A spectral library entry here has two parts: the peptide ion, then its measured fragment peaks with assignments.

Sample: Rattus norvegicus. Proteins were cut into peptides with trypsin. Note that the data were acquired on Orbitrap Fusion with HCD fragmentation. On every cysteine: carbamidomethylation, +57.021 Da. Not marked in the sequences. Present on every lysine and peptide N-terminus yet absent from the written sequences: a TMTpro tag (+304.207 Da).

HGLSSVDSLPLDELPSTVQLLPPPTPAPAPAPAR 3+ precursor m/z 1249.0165
{183.149, 7} internal LP-CO
{211.144, 7} internal LP
{228.135, 4} internal VQ
{242.150, 4} internal QL
{250.119, 7}
{268.129, 17} internal PST-H2O
{286.140, 6} internal PST
{296.161, 4} internal PPT
{326.171, 22} internal PLD
{337.187, 3} internal PAPA
{349.187, 3}
{357.214, 5}
{358.161, 5} internal LDE
{367.198, 9} internal PTPA
{385.208, 7} internal PSTV
{393.214, 3} internal PPPT
{402.235, 5}
{414.279, 4} a1
{427.219, 6} internal ELPS
{434.254, 4} b6-H2O(2+)
{442.273, 15} b1
{455.214, 28} internal PLDE
{499.295, 5} b2
{500.773, 10} b7(2+)
{511.299, 6} y5
{513.267, 15} internal PSTVQ
{535.284, 24} b8-H2O(2+)
{540.303, 4}
{544.289, 17} b8(2+)
{568.298, 16} internal PLDEL
{571.820, 31} y12(2+)
{586.833, 3}
{591.826, 19} b9-H2O(2+)
{600.831, 7} b9(2+)
{608.340, 4}
{612.379, 11} b3
{620.346, 18} y13(2+)
{626.351, 10} internal PSTVQL
{649.358, 4} b10(2+)
{679.389, 12} y7
{699.411, 5} b4
{739.436, 4}
{763.413, 9} b12(2+)
{768.432, 3} b5-H2O
{786.443, 5} b5
{827.934, 22} b13(2+)
{847.479, 16} y9
{867.501, 3} b6-H2O
{884.476, 8} b14(2+)
{885.511, 6} b6
{1000.538, 15} b7
{1045.579, 14} y11
{1069.560, 7} b8-H2O
{1087.570, 11} b8
{1142.632, 13} y12
{1172.660, 7} a9
{1182.644, 16} b9-H2O
{1195.658, 7}
{1200.654, 28} b9
{1222.661, 5} y13-NH3
{1239.685, 100} y13
{1352.769, 9} y14
{1654.861, 4} b13
{1767.944, 4} b14
Est. probability: 99%

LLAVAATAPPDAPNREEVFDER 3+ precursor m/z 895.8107
{156.077, 3}
{158.092, 2} y1-NH3
{173.498, 6}
{173.503, 2}
{175.119, 24} y1
{226.119, 5}
{230.170, 7}
{233.180, 3}
{235.119, 2}
{242.113, 2}
{253.129, 3}
{269.125, 4}
{286.151, 4} y2-H2O
{287.135, 5} y2-NH3
{304.162, 100} y2
{305.214, 9} cleaved tag
{310.140, 3} internal PPD
{348.257, 3}
{351.248, 3}
{381.177, 2} internal APPD
{386.766, 5}
{390.303, 10} a1
{418.298, 24} b1
{451.320, 6}
{467.241, 3}
{503.388, 2} a2
{531.383, 14} b2
{602.420, 21} b3
{645.807, 2} y10(2+)
{665.326, 4} y5
{681.326, 33} y11(2+)
{697.327, 2}
{701.488, 15} b4
{772.525, 12} b5
{794.367, 2} y6
{827.380, 3} y14-NH3(2+)
{835.892, 5} y14(2+)
{843.562, 5} b6
{871.913, 2}
{926.599, 3} b7-H2O
{944.610, 4} b7
{957.954, 2}
{992.974, 2} y18(2+)
{993.472, 3} y18(2+) isotope
{997.637, 5} b8-H2O
{1015.648, 2} b8
{1042.505, 3} y19(2+)
{1058.490, 15}
{1078.024, 2} y20(2+)
{1078.526, 4} y20(2+) isotope
{1134.567, 2} y21(2+)
{1135.067, 6}
{1191.630, 3} b20(2+)
{1205.544, 2}
{1263.145, 6}
{1263.646, 11}
{1265.150, 9}
{1301.615, 2}
{1344.622, 3} y11-NH3
{1361.645, 4} y11
{1367.622, 2}
{1368.627, 3}
{1653.751, 2} y14-NH3
{1681.788, 2}
Est. probability: 99%